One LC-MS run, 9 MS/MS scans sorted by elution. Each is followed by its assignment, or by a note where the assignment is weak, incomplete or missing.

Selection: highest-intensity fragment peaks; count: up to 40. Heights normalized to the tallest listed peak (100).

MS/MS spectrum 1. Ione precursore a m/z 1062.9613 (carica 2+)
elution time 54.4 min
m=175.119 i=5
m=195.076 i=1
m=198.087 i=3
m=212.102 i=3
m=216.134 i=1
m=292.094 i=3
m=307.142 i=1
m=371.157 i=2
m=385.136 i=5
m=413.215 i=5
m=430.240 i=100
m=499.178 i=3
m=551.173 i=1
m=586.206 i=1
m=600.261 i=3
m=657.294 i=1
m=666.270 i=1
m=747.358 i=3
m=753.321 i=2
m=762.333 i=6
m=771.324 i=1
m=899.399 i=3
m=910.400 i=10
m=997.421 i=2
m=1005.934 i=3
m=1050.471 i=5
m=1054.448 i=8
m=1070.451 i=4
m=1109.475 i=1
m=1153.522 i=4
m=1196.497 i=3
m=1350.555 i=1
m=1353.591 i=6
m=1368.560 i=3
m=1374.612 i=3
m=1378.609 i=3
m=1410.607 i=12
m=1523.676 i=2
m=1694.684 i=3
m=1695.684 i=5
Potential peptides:
* NPDGDSKGPWC[Carbamidomethyl]YTTDPGTR as its M+1 isotope (confident, 99%)
Modifications: carbamidomethylation on C11 | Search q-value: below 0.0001
Assigned peaks:
y1	175.119
b2-NH3	195.076
b2	212.102
int SK	216.134
int TDPG	371.157
int PDGD	385.136
y4-NH3	413.215
y4	430.240
b5	499.178
b6	586.206
int PDGDSK	600.261
y7	747.358
b8-H2O	753.321
b8	771.324
y16++	899.399
b10	1054.448
y9	1070.451
b11-H2O	1196.497
y11	1353.591
y12	1410.607
b15	1694.684
b15 isotope	1695.684

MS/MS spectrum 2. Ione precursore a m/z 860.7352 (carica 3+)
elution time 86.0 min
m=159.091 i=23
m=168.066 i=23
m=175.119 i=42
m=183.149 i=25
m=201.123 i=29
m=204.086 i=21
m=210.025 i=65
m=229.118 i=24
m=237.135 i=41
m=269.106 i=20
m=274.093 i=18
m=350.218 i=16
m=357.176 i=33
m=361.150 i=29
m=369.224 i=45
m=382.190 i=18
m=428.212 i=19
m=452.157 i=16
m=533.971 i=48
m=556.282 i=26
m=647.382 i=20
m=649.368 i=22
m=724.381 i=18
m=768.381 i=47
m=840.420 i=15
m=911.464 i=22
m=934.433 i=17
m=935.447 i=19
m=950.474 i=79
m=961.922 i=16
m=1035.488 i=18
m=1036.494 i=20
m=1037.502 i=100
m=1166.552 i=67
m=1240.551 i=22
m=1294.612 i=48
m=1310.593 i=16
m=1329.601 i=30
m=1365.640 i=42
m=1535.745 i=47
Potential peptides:
* EPC[Carbamidomethyl]TVSC[Carbamidomethyl]PIPVVSGKEC[Carbamidomethyl]EDIFR as its M+1 isotope (tentative, 55%)
Assigned peaks:
y1	175.119
y13++	768.381
y18-H2O++	1037.502
b11	1240.551
y13	1535.745

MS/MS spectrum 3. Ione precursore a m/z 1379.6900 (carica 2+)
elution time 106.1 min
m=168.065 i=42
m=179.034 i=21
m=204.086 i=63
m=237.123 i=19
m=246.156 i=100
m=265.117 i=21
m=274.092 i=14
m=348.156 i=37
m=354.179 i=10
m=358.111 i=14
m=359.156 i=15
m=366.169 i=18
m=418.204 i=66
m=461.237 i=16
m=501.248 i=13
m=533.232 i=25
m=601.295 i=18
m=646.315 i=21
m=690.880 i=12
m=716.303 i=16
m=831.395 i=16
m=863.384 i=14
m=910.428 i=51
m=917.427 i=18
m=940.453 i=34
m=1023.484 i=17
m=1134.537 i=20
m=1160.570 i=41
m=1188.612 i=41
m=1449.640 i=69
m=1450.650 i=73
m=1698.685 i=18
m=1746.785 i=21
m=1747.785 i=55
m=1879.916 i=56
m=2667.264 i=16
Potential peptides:
* TYTITGLEPGTSYTIHIYTIN[Deamidated]GDAR (fairly confident, 90%)
Modifications: deamidation on N21 | Precursor error: +5.7 ppm | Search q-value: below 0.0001
Assigned peaks:
a2	237.123
y2	246.156
b2	265.117
b3-H2O	348.156
b3	366.169
y4	418.204
b4-H2O	461.237
y5	533.232
y6	646.315
y8	910.428
y10	1160.570
y17	1879.916

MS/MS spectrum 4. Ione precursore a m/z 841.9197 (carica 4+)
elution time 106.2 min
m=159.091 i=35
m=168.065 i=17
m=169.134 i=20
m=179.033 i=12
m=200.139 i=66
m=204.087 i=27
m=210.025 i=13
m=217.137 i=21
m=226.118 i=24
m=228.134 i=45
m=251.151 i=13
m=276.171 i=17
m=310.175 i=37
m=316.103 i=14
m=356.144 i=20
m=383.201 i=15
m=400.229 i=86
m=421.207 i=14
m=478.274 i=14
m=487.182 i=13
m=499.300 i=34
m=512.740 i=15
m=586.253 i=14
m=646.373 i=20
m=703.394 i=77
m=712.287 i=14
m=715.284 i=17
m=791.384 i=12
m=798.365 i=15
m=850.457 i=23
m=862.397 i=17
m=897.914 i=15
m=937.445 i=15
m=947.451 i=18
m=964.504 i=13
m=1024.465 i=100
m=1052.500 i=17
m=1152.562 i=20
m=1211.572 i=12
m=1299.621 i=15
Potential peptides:
* NIIHGSDSLDSANKEIALWFKPEEMVEYK as its M+1 isotope (fairly confident, 90%)
Modifications: none | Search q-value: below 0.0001
Assigned peaks:
immonium W	159.091
a2	200.139
b2	228.134
int IH	251.151
int FK	276.171
y2	310.175
int PEE	356.144
y3-H2O	421.207
b4	478.274
int PEEM	487.182
y8++	512.740
int PEEMV	586.253
b15++	791.384
y6	798.365
y8	1024.465
b10	1052.500
y9	1152.562
y10	1299.621

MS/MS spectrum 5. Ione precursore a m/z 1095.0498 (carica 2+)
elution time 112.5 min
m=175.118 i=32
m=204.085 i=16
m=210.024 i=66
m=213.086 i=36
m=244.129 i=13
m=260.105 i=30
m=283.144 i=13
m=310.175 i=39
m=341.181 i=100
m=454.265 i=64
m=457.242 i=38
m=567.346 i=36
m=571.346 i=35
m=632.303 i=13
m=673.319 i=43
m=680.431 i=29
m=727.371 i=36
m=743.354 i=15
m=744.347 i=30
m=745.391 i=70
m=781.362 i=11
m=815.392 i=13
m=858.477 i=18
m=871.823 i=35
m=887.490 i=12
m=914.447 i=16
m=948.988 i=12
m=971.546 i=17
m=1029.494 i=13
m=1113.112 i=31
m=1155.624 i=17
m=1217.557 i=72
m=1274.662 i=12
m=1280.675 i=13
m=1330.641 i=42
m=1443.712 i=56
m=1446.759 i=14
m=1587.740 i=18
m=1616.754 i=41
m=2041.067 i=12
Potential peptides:
* AGYPDKIIIGMDVAASEFYK as its M+1 isotope (confident, 99%)
Modifications: none | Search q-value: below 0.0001
Assigned peaks:
int PD	213.086
int DK	244.129
y2	310.175
int PDK	341.181
int PDKI	454.265
y3	457.242
int PDKII	567.346
b6	632.303
y5	673.319
int PDKIII	680.431
b7-H2O	727.371
y6	744.347
b7	745.391
y7	815.392
b8	858.477
y8	914.447
y17++	948.988
b9	971.546
y9	1029.494
y11	1217.557
b12	1274.662
y12	1330.641
y13	1443.712

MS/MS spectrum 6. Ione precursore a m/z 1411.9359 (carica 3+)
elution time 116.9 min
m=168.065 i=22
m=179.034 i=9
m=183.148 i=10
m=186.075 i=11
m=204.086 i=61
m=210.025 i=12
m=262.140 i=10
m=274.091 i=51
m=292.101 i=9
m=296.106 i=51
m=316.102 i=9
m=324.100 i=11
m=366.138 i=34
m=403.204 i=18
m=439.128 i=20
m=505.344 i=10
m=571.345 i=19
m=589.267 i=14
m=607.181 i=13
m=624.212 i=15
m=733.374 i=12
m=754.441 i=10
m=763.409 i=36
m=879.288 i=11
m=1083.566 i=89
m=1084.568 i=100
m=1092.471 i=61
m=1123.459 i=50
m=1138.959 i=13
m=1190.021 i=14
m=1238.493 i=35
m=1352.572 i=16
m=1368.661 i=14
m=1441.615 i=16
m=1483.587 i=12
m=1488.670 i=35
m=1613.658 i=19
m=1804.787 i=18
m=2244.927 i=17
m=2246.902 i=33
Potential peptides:
* C[Carbamidomethyl]YDNAGGASYVVGQTWEKPYQGWMMIDC[Carbamidomethyl]TC[Carbamidomethyl]LGEGNGR as its M+3 isotope (tentative, 60%)
* C[Carbamidomethyl]YDNAGGASYVVGQ[Deamidated]TWEKPYQGWMMIDC[Carbamidomethyl]TC[Carbamidomethyl]LGEGNGR as its M+2 isotope (doubtful, 25%)
A deamidated peptide is hard to tell from a heavier isotope of the unmodified one.
Assigned peaks, taking the likeliest candidate:
a2	296.106
b2	324.100
y4	403.204
b3	439.128
y6	589.267
b5-NH3	607.181
b5	624.212
b9-NH3	879.288
y10	1123.459
y11	1238.493
y14	1613.658
y19	2244.927

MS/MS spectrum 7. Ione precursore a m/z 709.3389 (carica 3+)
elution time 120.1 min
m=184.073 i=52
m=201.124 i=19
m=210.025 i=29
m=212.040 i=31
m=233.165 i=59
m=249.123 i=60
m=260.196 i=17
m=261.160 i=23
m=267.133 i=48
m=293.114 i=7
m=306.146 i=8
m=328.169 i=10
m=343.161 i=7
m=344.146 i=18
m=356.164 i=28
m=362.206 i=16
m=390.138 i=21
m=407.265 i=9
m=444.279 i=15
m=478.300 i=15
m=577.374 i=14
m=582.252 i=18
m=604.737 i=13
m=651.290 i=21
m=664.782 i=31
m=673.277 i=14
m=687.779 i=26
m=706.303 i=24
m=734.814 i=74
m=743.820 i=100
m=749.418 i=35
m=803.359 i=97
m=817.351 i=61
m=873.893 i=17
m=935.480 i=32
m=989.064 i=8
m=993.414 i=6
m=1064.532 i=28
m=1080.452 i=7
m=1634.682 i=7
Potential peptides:
* IFDDNNHHSTFTGFLLFT (fairly confident, 90%)
Modifications: none | Precursor error: +2.1 ppm | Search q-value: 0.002
Assigned peaks:
a2	233.165
y2-H2O	249.123
b2	261.160
y2	267.133
int FTG	306.146
y3-H2O	362.206
b10-H2O++	582.252
b11++	664.782
b12-H2O++	706.303
b13-H2O++	734.814
b13++	743.820
b14++	817.351
b15++	873.893
b8	993.414
b9	1080.452

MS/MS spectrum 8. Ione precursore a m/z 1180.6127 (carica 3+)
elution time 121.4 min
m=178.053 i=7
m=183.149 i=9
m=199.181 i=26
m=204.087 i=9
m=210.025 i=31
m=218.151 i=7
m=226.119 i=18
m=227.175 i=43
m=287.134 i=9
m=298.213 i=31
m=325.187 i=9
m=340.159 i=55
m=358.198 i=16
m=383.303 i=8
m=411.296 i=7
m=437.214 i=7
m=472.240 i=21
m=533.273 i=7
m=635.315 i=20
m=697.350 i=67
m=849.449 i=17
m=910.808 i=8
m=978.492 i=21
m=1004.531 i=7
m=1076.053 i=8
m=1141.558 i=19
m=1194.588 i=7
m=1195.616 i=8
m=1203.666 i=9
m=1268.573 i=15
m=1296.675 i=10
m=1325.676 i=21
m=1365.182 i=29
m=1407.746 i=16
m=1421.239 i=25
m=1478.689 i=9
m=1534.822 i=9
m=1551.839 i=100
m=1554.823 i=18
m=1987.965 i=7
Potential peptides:
* KVNIQC[Carbamidomethyl]PIEC[Carbamidomethyl]LRPELLADALAEGHIPQNPLE as its M+2 isotope (tentative, 45%)
* KVN[Deamidated]IQC[Carbamidomethyl]PIEC[Carbamidomethyl]LRPELLADALAEGHIPQNPLE as its M+1 isotope (doubtful, 10%)
* KVNIQ[Deamidated]C[Carbamidomethyl]PIEC[Carbamidomethyl]LRPELLADALAEGHIPQNPLE as its M+1 isotope (doubtful, 5%)
A deamidated peptide is hard to tell from a heavier isotope of the unmodified one.
Assigned peaks, taking the likeliest candidate:
b3-NH3	325.187
y3	358.198
y4	472.240
b9-NH3++	533.273
y6	697.350
b25++	1421.239

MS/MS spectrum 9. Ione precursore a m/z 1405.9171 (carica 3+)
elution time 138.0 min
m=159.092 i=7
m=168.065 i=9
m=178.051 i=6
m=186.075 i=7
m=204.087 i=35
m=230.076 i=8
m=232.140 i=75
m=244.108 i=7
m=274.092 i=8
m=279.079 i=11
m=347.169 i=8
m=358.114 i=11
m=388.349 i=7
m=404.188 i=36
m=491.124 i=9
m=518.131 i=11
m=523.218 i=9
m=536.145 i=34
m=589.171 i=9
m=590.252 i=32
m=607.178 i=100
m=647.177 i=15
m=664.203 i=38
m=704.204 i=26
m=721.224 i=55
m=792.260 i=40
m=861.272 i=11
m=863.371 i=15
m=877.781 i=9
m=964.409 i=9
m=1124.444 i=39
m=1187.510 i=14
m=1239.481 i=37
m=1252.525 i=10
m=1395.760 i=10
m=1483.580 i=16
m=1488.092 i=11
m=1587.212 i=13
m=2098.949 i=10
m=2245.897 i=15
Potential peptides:
* C[Carbamidomethyl]YDN[Ammonia-loss]AGGASYVVGQTWEKPYQGWMM[Oxidation]VDC[Carbamidomethyl]TC[Carbamidomethyl]LGEGNGR (doubtful, 25%)
* C[Carbamidomethyl]YDN[Ammonia-loss]AGGASYVVGQTWEKPYQGWM[Oxidation]MVDC[Carbamidomethyl]TC[Carbamidomethyl]LGEGNGR (doubtful, 15%)
Localization is not certain.
Assigned peaks, taking the likeliest candidate:
immonium W	159.092
y2	232.140
int GW	244.108
b4-H2O	518.131
b4	536.145
b5-H2O	589.171
b5	607.178
b6-NH3	647.177
b6	664.203
b7-NH3	704.204
b7	721.224
b8	792.260
y21++	1252.525

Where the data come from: The analysed material came from Salmo salar. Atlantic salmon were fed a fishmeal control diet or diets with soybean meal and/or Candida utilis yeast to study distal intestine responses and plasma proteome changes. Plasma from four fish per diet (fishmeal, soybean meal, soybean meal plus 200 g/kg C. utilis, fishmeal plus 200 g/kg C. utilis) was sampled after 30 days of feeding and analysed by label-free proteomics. Plasma diluted to 40 µg protein, in-solution trypsin digestion, ZipTip C18 cleanup; nanoLC on 50 cm Acclaim PepMap C18 coupled to Q Exactive, DDA top-10 HCD, label-free MS1 quantification with MaxQuant. Experimental condition: material: blood plasma. Digestion: trypsin. Recorded on Q Exactive.